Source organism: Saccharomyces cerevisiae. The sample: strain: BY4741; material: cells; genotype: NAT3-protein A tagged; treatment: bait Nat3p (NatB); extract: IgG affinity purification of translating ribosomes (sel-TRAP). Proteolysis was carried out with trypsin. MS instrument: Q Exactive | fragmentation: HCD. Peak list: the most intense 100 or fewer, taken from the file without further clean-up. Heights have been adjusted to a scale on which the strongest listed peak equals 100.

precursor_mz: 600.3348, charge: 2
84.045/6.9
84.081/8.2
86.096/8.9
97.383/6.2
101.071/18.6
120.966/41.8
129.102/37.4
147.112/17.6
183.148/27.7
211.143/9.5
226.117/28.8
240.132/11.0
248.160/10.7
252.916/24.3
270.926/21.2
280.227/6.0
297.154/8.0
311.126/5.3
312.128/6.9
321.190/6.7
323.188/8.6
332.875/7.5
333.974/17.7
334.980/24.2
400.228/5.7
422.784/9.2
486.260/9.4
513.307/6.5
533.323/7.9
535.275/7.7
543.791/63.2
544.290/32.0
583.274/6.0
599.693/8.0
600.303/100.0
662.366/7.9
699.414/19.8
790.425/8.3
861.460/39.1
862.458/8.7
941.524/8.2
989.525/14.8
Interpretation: LPQAQEVSVTK
Match probability: 0.99
Error: -0.6 ppm
Intensity explained: 53%
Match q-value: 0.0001
Observed mass: 1198.655 Da
Order not shown by the fragments: V7-V9
Explained peaks:
* 84.045 = Imm-E-H2O
* 84.081 = Imm-K-NH3
* 86.096 = Imm-L/I
* 101.071 = Imm-Q
* 129.102 = y1-H2O
* 147.112 = y1
* 183.148 = a2
* 211.143 = b2
* 226.117 = int PQ
* 248.160 = y2
* 297.154 = int PQA
* 321.190 = b3-H2O
* 486.260 = y9-H2O^2+
* 533.323 = y5
* 535.275 = y10-NH3^2+
* 543.791 = y10^2+
* 544.290 = y10^2+ M+1
* 662.366 = y6
* 790.425 = y7
* 861.460 = y8
* 862.458 = y8 M+1
* 989.525 = y9